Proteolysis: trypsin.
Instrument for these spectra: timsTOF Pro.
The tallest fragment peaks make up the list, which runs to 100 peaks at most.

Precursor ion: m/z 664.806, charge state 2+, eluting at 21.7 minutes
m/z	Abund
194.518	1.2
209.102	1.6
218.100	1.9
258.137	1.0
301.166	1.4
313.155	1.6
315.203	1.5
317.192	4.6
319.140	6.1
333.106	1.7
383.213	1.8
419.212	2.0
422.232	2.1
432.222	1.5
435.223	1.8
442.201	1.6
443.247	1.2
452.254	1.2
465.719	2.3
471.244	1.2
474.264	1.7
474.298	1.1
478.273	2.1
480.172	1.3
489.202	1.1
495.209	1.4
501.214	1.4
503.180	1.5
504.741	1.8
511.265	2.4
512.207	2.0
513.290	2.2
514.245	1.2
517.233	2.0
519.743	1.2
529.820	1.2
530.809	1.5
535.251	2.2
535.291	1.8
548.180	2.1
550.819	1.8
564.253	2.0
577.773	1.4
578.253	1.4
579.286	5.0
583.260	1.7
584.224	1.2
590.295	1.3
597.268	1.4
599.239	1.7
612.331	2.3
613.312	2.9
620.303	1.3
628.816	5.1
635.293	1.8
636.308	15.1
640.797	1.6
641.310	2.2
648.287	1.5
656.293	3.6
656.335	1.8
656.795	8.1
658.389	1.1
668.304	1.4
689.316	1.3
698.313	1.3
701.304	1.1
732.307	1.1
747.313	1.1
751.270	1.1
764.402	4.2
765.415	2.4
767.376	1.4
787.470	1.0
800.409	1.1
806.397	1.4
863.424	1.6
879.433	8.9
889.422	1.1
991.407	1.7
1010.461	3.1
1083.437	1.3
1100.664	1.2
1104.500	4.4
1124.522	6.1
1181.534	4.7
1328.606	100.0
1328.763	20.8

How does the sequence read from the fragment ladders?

The precursor m/z of 664.806 at charge 2+ translates to a neutral mass of 1327.597 Da.

Take water plus a proton (19.018) as the start and read the y series from the C-terminus:
y? 317.192: +298.174 = an unread stretch
y? 432.222: +115.030 = D
y? 579.286: +147.064 = F
y? 636.308: +57.022 = G
y? 764.402: +128.094 = K
y? 879.433: +115.031 = D
y? 1010.461: +131.028 = M
y? 1124.522: +114.061 = N
y? 1181.534: +57.012 = G
Between the last y ion and the whole peptide (MH+): 147.07 = F

Start at 1.007 (a proton) and follow the b series from the N-terminus:
b? 319.140: +318.133 = an unread stretch
b? 1083.437: +764.297 = an unread stretch
Last b ion to MH+ minus water: 227.16 = possibly A + R, or K + V (order not shown)

b 1083.437 plus y 317.192 differs from the neutral mass plus two protons by 71.02 = A

Combined: FGNMDKGFDA{227.16}. These steps give only the mass of each gap.

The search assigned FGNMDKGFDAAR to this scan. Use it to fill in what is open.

AR weighs 227.138, for the gap of 227.16.
Calculated mass 1327.598 Da; observed 1327.597 Da.

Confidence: very strong
Labelled peaks: {"y3": 317.192, "y4": 432.222, "y5": 579.286, "y6": 636.308, "y7": 764.402, "y8": 879.433, "y9": 1010.461, "y10": 1124.522, "y11": 1181.534, "b3": 319.140, "b10": 1083.437, "b5-NH3": 548.180, "b7-H2O": 732.307, "precursor-NH3^2": 656.293, "precursor": 1328.606}